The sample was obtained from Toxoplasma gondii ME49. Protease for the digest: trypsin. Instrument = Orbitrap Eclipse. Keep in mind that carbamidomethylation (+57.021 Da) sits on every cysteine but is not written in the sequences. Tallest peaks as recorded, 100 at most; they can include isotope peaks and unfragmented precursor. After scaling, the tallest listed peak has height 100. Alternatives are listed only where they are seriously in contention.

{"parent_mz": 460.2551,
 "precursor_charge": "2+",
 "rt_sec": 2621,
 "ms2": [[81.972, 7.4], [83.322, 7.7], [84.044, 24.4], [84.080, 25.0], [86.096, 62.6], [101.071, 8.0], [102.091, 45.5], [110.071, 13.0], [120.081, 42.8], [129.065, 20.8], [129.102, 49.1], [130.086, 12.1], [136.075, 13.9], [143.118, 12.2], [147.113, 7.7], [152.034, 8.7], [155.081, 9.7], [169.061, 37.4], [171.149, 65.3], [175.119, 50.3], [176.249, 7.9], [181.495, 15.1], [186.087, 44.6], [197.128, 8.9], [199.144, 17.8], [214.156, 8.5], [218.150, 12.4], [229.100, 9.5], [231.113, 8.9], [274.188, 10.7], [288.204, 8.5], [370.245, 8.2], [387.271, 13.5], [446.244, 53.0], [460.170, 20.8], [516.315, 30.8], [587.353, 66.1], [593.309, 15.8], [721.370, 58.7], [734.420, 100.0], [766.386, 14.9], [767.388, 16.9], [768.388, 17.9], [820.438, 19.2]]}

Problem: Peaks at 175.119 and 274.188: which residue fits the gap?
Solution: The gap comes to 99.069. The residue that fits is valine (V), residue mass 99.068.

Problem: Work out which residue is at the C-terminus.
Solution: Arginine, i.e. R.

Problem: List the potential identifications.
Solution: GQFAELVR [99%]

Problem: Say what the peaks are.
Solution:
84.044,E-H2O immonium
86.096,L/I immonium
101.071,Q immonium
120.081,F immonium
169.061,b2-NH3
175.119,y1
186.087,b2
274.188,y2
370.245,y3-NH3
387.271,y3
516.315,y4
587.353,y5
734.420,y6

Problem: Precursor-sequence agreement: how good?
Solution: Calc. m/z 460.2534, error +3.6 ppm.

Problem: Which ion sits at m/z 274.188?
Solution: That's y2 at m/z 274.188, in other words the last 2 residues (VR), charge 1+.

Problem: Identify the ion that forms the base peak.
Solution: That peak, m/z 734.420, is y6: the last 6 residues (FAELVR), charge 1+.